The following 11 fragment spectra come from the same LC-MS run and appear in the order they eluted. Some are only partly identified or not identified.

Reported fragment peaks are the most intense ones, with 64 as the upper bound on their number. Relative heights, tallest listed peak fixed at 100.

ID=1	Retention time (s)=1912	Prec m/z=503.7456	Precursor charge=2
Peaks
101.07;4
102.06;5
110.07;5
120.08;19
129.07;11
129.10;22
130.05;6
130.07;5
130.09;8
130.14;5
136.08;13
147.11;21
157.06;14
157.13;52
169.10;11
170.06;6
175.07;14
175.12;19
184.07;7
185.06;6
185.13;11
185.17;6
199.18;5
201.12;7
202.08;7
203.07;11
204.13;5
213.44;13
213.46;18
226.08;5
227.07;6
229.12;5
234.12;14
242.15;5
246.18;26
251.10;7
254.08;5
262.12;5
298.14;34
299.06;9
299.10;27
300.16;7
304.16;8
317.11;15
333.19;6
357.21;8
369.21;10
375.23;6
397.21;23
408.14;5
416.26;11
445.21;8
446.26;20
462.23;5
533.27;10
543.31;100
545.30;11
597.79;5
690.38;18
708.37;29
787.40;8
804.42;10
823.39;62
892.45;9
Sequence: N[Deamidated]SNFPAEVK, possible, 60%; else NSN[Deamidated]FPAEVK, unlikely, 35%
Positional isomers that this scan does not fully resolve.
Interpreted peaks under the best match: 102.06 = Imm-E; 120.08 = Imm-F; 129.10 = y(1)-H2O; 130.09 = y(1)-NH3; 147.11 = y(1); 175.07 = a(2); 185.06 = b(2)-H2O; 203.07 = b(2); 246.18 = y(2); 298.14 = internal PAE; 299.10 = b(3)-H2O; 300.16 = internal AEV; 317.11 = b(3); 357.21 = y(3)-H2O; 375.23 = y(3); 397.21 = internal PAEV; 445.21 = internal FPAE; 446.26 = y(4); 543.31 = y(5); 690.38 = y(6); 787.40 = y(7)-NH3; 804.42 = y(7)

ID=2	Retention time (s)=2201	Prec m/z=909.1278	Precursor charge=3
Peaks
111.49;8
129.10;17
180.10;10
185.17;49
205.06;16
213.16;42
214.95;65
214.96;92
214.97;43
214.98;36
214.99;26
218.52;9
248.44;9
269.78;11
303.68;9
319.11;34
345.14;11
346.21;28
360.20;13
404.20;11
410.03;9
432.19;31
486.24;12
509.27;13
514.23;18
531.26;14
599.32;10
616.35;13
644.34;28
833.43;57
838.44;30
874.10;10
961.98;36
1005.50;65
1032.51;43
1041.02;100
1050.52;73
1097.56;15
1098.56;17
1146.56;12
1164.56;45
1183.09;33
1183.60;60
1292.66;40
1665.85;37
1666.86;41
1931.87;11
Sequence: VLM[Oxidation]GNIASGAEPYIKNPDSNKYAQK with an M+1 precursor, confident, 99%
Interpreted peaks: 129.10 = y(1)-H2O; 185.17 = a(2); 205.06 = internal M[Oxidation]G; 213.16 = b(2); 319.11 = internal M[Oxidation]GN; 345.14 = internal SGAE; 346.21 = y(3); 360.20 = b(3); 432.19 = internal LM[Oxidation]GN; 509.27 = y(4); 514.23 = b(5)-NH3; 531.26 = b(5); 616.35 = a(6); 644.34 = b(6); 833.43 = y(14) 2+; 838.44 = y(7); 961.98 = y(17) 2+; 1005.50 = y(18) 2+; 1032.51 = y(9)-H2O; 1041.02 = y(19) 2+; 1050.52 = y(9); 1097.56 = y(20) 2+; 1146.56 = y(10)-H2O; 1164.56 = y(10); 1183.09 = y(22) 2+; 1183.60 = y(22) 2+ iso1; 1292.66 = y(11); 1665.85 = y(14); 1666.86 = y(14) iso1

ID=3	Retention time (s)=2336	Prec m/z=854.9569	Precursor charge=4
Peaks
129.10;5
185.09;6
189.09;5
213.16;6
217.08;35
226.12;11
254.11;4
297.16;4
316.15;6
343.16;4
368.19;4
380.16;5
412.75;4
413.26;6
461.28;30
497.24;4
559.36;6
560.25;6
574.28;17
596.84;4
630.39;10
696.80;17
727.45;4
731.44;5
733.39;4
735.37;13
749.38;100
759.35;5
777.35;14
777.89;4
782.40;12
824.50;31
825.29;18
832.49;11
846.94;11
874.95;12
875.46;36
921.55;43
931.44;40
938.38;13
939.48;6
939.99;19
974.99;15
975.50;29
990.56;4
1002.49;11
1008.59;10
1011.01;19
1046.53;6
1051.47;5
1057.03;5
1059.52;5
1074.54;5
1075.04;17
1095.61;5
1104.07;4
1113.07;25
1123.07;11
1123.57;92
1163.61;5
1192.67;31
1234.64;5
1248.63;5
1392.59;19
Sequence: LREGLKN[Deamidated]QSPTEAEKPASSSLPSSPPPQLLTR, likely, 70%; else LREGLKNQ[Deamidated]SPTEAEKPASSSLPSSPPPQLLTR, unlikely, 5%
Positional isomers that this scan does not fully resolve.
Interpreted peaks under the best match: 343.16 = internal PASS; 412.75 = y(7) 2+; 461.28 = y(8) 2+; 596.84 = y(11) 2+; 630.39 = y(5); 727.45 = y(6); 777.89 = b(14) 2+; 824.50 = y(7); 921.55 = y(8); 990.56 = y(9)-H2O; 1008.59 = y(9); 1095.61 = y(10); 1104.07 = b(21)-H2O 2+; 1113.07 = b(21) 2+; 1192.67 = y(11); 1248.63 = b(24) 2+

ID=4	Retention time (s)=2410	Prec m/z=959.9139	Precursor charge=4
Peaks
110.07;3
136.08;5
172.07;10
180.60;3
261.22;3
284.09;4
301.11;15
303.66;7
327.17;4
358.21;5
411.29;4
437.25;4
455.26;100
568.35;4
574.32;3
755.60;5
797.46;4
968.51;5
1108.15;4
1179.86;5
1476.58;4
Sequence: NGENTAN[Deamidated]GEENGAHTIANNHTDMMEVDGDVEIPPNK with an M+1 precursor, unlikely, 25%; else NGENTANGEEN[Deamidated]GAHTIANNHTDMMEVDGDVEIPPNK with an M+1 precursor, unlikely, 25%
Interpreted peaks under the best match: 110.07 = Imm-H; 172.07 = b(2); 284.09 = b(3)-NH3; 301.11 = b(3); 358.21 = y(3); 437.25 = y(4)-H2O; 455.26 = y(4); 568.35 = y(5); 968.51 = y(9)

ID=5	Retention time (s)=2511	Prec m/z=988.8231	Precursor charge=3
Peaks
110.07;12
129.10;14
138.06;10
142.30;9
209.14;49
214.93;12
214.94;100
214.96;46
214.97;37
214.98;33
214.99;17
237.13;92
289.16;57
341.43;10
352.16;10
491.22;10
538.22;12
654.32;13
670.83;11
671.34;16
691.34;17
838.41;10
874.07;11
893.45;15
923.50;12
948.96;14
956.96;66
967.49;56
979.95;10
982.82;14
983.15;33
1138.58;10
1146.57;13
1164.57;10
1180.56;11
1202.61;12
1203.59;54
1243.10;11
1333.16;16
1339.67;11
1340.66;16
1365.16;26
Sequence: HVDKGTAEGAVDAM[Oxidation]LLHGQDVITVSN[Deamidated]GGR, probable, 90%
Interpreted peaks: 110.07 = Imm-H; 209.14 = a(2); 237.13 = b(2); 289.16 = y(3); 352.16 = b(3); 491.22 = y(5); 670.83 = y(13) 2+; 671.34 = y(13) 2+ iso1; 691.34 = y(7); 838.41 = b(8); 967.49 = precursor-CH4SO 3+; 982.82 = precursor-H2O 3+; 983.15 = precursor-NH3 3+; 1146.57 = y(11); 1180.56 = b(12); 1203.59 = y(12); 1243.10 = y(25) 2+; 1340.66 = y(13)

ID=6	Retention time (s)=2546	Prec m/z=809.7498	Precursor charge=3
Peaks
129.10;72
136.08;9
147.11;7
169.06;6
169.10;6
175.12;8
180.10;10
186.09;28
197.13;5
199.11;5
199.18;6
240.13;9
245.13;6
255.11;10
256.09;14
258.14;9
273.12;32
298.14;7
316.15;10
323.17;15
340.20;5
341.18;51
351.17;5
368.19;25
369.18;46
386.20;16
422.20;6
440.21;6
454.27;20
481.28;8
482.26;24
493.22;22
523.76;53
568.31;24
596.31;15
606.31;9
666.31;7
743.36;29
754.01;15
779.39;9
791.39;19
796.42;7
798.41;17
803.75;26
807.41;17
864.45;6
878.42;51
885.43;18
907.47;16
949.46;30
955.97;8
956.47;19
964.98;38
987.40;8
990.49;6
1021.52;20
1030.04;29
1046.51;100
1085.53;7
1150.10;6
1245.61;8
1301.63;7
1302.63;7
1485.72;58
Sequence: QGSLIN[Deamidated]SLKPSGPTPASGQLSSGDK, confident, 98%
Interpreted peaks: 129.10 = y(1)-H2O; 147.11 = y(1); 169.06 = b(2)-NH3; 169.10 = internal PA; 186.09 = b(2); 199.11 = internal PT; 240.13 = internal GSL-H2O; 255.11 = b(3)-H2O; 256.09 = b(3)-NH3; 258.14 = internal GSL; 273.12 = b(3); 298.14 = internal IN[Deamidated]S-H2O; 316.15 = internal IN[Deamidated]S; 368.19 = b(4)-H2O; 369.18 = b(4)-NH3; 386.20 = b(4); 440.21 = internal PSGPT; 481.28 = b(5)-H2O; 482.26 = b(5)-NH3; 493.22 = y(5); 523.76 = y(11) 2+; 596.31 = b(6)-H2O; 606.31 = y(6); 743.36 = y(16) 2+; 791.39 = y(8); 796.42 = b(8)-H2O; 798.41 = y(17)-H2O 2+; 803.75 = precursor-H2O 3+; 807.41 = y(17) 2+; 878.42 = y(9); 907.47 = y(19) 2+; 949.46 = y(10); 955.97 = y(20)-H2O 2+; 956.47 = y(20)-NH3 2+; 964.98 = y(20) 2+; 1021.52 = y(21) 2+; 1046.51 = y(11); 1150.10 = y(24) 2+; 1301.63 = y(14); 1302.63 = y(14) iso1; 1485.72 = y(16)

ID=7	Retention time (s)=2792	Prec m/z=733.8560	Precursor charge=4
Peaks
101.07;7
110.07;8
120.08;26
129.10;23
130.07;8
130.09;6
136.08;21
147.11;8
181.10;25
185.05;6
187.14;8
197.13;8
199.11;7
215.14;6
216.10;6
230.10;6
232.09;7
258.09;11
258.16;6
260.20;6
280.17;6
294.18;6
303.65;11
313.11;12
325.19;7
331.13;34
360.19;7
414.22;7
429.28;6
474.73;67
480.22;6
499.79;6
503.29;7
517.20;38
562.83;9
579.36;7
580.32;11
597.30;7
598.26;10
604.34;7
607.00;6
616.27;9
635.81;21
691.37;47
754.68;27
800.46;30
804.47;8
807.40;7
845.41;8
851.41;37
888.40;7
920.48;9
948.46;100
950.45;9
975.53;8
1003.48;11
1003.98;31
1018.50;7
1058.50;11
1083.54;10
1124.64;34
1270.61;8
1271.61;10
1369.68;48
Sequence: N[Deamidated]SQWVPTLPNSSHHLDAVPC[Carbamidomethyl]STTINR, probable, 85%
Interpreted peaks: 101.07 = Imm-Q; 110.07 = Imm-H; 181.10 = internal PT-H2O; 185.05 = b(2)-H2O; 187.14 = internal TL-CO; 197.13 = internal VP; 199.11 = internal PT; 215.14 = internal TL; 216.10 = internal SQ; 230.10 = internal PC[Carbamidomethyl]-CO; 258.09 = internal PC[Carbamidomethyl]; 313.11 = b(3)-H2O; 325.19 = internal LPN; 331.13 = b(3); 414.22 = internal QWV; 474.73 = y(8) 2+; 503.29 = y(4); 517.20 = b(4); 598.26 = b(5)-H2O; 604.34 = y(5); 616.27 = b(5); 691.37 = y(6); 845.41 = y(15)-H2O 2+; 851.41 = y(7); 948.46 = y(8); 1003.48 = y(18) 2+

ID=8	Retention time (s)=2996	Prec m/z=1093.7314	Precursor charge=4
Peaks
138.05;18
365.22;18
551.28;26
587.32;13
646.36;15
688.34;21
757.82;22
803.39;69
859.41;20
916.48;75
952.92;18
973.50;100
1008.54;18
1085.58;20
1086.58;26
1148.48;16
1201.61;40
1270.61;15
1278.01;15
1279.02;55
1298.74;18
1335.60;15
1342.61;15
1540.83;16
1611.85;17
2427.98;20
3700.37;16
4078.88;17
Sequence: RSTELTDLGLDSLDNSVTC[Carbamidomethyl]EC[Carbamidomethyl]TPEETDSSENN[Deamidated]LHADFAK, unlikely, 35%; else RSTELTDLGLDSLDNSVTC[Carbamidomethyl]EC[Carbamidomethyl]TPEETDSSEN[Deamidated]NLHADFAK, unlikely, 35%; else RSTELTDLGLDSLDNSVTC[Carbamidomethyl]EC[Carbamidomethyl]TPEETDSSENNLHADFAK with an M+1 precursor, unlikely, 15%
Either deamidation, or the instrument picked a heavier isotope.
Interpreted peaks under the best match: 365.22 = y(3); 551.28 = y(5); 587.32 = b(5); 688.34 = y(6); 803.39 = b(7); 859.41 = b(16) 2+; 916.48 = b(8); 952.92 = y(17) 2+; 973.50 = b(9); 1086.58 = b(10); 1201.61 = b(11); 1270.61 = b(12)-H2O

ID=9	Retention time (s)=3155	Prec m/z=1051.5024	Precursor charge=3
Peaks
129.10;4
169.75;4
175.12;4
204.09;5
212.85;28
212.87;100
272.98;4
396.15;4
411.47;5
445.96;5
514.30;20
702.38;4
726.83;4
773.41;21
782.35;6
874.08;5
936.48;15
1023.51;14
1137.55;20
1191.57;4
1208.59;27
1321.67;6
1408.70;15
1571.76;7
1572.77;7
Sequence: EHEKDPEM[Oxidation]LVDLQYSLANSYASTPELR with an M+1 precursor, probable, 95%
Interpreted peaks: 175.12 = y(1); 396.15 = b(3); 514.30 = y(4); 702.38 = y(6); 726.83 = b(12) 2+; 773.41 = y(7); 782.35 = b(13)-NH3 2+; 936.48 = y(8); 1023.51 = y(9); 1137.55 = y(10); 1191.57 = y(11)-NH3; 1208.59 = y(11); 1321.67 = y(12); 1408.70 = y(13); 1571.76 = y(14); 1572.77 = y(14) iso1

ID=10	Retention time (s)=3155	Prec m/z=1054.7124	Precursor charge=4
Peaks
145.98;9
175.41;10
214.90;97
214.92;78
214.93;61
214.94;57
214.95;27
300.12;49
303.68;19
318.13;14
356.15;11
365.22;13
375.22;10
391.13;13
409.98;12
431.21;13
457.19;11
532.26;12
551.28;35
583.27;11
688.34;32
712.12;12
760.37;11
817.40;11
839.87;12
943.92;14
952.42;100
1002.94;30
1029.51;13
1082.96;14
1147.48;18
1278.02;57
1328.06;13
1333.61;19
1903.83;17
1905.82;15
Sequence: STELTDLGLDSLDNSVTC[Carbamidomethyl]EC[Carbamidomethyl]TPEETDSSENNLHADFAK with an M+1 precursor, probable, 90%
Interpreted peaks: 300.12 = b(3)-H2O; 318.13 = b(3); 356.15 = internal PEE; 365.22 = y(3); 391.13 = internal TC[Carbamidomethyl]E; 431.21 = b(4); 457.19 = internal TPEE; 532.26 = b(5); 551.28 = y(5); 688.34 = y(6); 760.37 = b(7); 817.40 = b(8); 952.42 = y(17) 2+; 1002.94 = y(18) 2+; 1029.51 = y(9); 1082.96 = y(19) 2+; 1147.48 = y(20) 2+; 1278.02 = y(22) 2+; 1903.83 = y(17)

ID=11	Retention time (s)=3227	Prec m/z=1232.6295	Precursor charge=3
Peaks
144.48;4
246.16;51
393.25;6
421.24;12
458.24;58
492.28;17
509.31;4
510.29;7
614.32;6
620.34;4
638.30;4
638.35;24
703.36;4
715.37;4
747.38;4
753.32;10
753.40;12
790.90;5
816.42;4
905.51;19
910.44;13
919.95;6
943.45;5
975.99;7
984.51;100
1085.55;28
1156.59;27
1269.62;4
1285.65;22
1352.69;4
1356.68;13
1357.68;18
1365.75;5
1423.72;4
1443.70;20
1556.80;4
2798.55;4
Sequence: EPVLAQPAVSNSGTAASSTSLVALSAEATPATTGVPDAR with an M+1 precursor, probable, 90%
Interpreted peaks: 246.16 = y(2); 421.24 = b(4)-H2O; 458.24 = y(4); 492.28 = b(5)-H2O; 509.31 = internal PVLAQ; 510.29 = b(5); 614.32 = y(6); 620.34 = b(6)-H2O; 638.35 = b(6); 715.37 = y(7); 816.42 = y(8); 905.51 = b(9); 984.51 = y(10); 1085.55 = y(11); 1156.59 = y(12); 1285.65 = y(13); 1356.68 = y(14); 1357.68 = y(14) iso1; 1443.70 = y(15); 1556.80 = y(16)

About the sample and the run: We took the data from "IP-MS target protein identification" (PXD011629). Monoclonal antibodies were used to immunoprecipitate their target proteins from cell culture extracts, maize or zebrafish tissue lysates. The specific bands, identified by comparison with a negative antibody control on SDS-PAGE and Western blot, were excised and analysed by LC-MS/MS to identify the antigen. Digestion protease: trypsin. Fragmentation method: HCD.